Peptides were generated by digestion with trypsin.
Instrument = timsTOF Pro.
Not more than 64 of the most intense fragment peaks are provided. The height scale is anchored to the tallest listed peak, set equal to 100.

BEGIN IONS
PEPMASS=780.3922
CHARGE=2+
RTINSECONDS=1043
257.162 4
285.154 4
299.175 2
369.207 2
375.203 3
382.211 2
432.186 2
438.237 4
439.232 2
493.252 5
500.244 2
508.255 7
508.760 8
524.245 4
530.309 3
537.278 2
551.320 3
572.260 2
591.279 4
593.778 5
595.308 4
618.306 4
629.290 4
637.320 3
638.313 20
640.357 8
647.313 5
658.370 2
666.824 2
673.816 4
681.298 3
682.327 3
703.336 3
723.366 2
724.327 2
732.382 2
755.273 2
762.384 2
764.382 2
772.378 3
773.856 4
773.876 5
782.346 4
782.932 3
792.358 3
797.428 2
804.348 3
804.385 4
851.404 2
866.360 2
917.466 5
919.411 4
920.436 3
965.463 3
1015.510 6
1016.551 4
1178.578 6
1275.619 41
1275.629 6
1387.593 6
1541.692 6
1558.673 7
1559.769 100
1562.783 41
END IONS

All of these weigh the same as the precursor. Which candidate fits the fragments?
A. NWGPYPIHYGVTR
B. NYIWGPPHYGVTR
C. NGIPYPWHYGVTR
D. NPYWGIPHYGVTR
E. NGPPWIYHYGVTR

NGIPYPWHYGVTR, listed as C. Matching b and y ions: 4 for A, 4 for B, 11 for C, 4 for D and 4 for E.

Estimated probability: 99%
Fragment annotation: 595.308 y5, 732.382 y6, 1015.510 y8, 508.255 y8^2, 1178.578 y9, 1275.629 y10, 638.313 y10^2, 723.366 y12^2, 285.154 b3, 382.211 b4, 965.463 b8, 257.162 a3, 1559.769 p, 508.760 y8^2+i